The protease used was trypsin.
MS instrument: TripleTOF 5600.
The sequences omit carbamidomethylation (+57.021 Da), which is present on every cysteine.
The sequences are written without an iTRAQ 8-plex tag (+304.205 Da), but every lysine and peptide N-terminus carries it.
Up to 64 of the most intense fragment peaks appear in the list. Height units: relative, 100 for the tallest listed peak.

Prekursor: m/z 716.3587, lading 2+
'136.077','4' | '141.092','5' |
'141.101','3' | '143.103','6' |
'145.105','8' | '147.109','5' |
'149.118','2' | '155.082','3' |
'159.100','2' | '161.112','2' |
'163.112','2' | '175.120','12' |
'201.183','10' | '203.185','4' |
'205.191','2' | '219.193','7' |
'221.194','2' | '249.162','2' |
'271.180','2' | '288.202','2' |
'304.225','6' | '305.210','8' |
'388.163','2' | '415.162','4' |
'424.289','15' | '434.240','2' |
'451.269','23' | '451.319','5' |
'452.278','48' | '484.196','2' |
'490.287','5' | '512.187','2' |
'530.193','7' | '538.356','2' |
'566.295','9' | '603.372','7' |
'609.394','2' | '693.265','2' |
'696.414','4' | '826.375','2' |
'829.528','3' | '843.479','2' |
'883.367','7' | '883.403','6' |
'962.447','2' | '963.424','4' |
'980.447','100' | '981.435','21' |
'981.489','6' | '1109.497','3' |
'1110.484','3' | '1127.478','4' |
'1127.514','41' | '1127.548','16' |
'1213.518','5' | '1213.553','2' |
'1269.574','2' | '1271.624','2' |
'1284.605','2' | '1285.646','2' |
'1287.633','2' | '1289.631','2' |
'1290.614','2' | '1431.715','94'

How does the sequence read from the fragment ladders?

The precursor, m/z 716.3587 with charge state 2+, has neutral mass 1430.703 Da.

Starting from water plus a proton (19.018), the y series reads from the C-terminus:
y1 175.120: +156.102 = R
y2 288.202: +113.082 = L/I
y3 451.269: +163.067 = Y
y4 566.295: +115.026 = D
y6 826.375: +260.080 = possibly E + M
y7 883.403: +57.028 = G
y8 980.447: +97.044 = P
From the last y ion up to MH+: 451.26 = F with the terminal +304.21

Partial sequence: FPG(260.080 Da)DYLR. Each L may be isoleucine.

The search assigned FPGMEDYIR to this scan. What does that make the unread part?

Gap 260.080 -> ME (260.083)
Its calculated mass is 1430.717 Da, and the precursor gives 1430.703.

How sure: 99%
Fragment matches: immonium Y (136.08), PG internal (155.08), y1 (175.12), y2-17 (271.18), y2 (288.20), PGME internal (415.16), a1 (424.29), y3-17 (434.24), y3 (451.27), b1 (452.28), PGMED internal (530.19), y4 (566.30), y6 (826.38), y7 (883.40), y8-18 (962.45), y8-17 (963.42), y8 (980.45)